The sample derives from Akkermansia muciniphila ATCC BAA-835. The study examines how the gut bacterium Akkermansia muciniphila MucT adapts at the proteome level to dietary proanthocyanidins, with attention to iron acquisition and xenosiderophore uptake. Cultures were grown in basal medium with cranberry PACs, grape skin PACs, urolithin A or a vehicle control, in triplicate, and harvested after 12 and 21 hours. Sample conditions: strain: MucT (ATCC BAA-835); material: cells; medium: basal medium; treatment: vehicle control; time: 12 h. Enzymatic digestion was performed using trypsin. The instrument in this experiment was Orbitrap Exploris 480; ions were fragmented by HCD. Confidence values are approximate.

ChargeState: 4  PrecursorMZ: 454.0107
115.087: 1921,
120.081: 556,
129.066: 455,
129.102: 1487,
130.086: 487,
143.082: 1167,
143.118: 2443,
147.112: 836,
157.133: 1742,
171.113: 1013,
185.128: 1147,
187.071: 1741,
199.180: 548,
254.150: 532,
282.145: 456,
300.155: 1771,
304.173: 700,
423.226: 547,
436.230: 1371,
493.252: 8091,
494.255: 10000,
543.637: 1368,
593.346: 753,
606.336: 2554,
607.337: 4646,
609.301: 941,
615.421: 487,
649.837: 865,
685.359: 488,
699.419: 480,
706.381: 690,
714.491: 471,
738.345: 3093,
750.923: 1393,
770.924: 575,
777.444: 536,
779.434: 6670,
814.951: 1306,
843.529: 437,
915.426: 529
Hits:
  IAAGCGRPLMEVNKLIK: 99%
Molecular formula: C79H141N23O21S2
Precursor mass error: +1.3 ppm
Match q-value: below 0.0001
Precursor neutral mass: 1812.014 Da
Stretches of unproven order: I1-A2, G6-M10, N13-I16
Peak labels: 779.43 y14 2+, 157.13 a2, 129.10 y1-H2O, 750.92 y13 2+, 543.64 y15 3+, 814.95 y15 2+, 185.13 b2, 147.11 y1, 770.92 y14-NH3 2+, 615.42 y5, 130.09 y1-NH3, 699.42 y12 2+, 714.49 y6, 843.53 y7
Probably mixed in: AVEWFEK, 2+, precursor 454.73. Ions: 171.11 b2, 300.16 b3, 423.23 y3, 609.30 y4, 738.35 y5